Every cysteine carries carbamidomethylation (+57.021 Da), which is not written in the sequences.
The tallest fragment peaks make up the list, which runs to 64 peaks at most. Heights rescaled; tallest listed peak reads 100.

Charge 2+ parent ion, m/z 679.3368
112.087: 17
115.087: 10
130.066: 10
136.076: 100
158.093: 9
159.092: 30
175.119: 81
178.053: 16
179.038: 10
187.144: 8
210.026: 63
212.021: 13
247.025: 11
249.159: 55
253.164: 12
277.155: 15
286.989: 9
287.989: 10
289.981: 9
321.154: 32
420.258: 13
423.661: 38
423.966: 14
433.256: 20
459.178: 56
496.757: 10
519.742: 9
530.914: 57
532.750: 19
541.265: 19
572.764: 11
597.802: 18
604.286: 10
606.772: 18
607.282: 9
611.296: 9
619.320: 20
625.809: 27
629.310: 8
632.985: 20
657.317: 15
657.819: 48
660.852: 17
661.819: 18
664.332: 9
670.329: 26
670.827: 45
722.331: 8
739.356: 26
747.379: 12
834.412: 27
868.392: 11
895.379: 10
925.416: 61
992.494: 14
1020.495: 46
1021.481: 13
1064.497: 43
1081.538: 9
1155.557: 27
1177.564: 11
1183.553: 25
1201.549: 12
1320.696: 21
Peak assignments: 175.119 = y1, 611.296 = y4, 739.356 = y5, 868.392 = y6, 925.416 = y7, 541.265 = y8^2, 597.802 = y9^2, 277.155 = b2, 433.256 = b3, 619.320 = b5, 747.379 = b6, 834.412 = b7, 1020.495 = b8, 1183.553 = b9, 158.093 = y1-NH3, 321.154 = y2-NH3, 722.331 = y5-NH3, 1064.497 = y8-NH3, 532.750 = y8-NH3^2, 1177.564 = y9-NH3, 249.159 = a2, 992.494 = a8, 1155.557 = a9, 670.329 = parent-H2O^2, 670.827 = parent-NH3^2, 112.087 = immonium R-NH3, 136.076 = immonium Y, 159.092 = immonium W
Proposed peptide: YLRGEQSWYR 99%
Modified residues: none
Chemical formula: C62H88N18O17
Monoisotopic mass: 1356.6575 Da
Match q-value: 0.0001
Order taken from the database: none

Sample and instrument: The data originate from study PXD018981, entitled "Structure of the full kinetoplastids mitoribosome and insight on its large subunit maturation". Species in the dataset: Leishmania tarentolae and Trypanosoma cruzi cruzi. Proteins were cut into peptides with trypsin. MS/MS acquired on Q Exactive.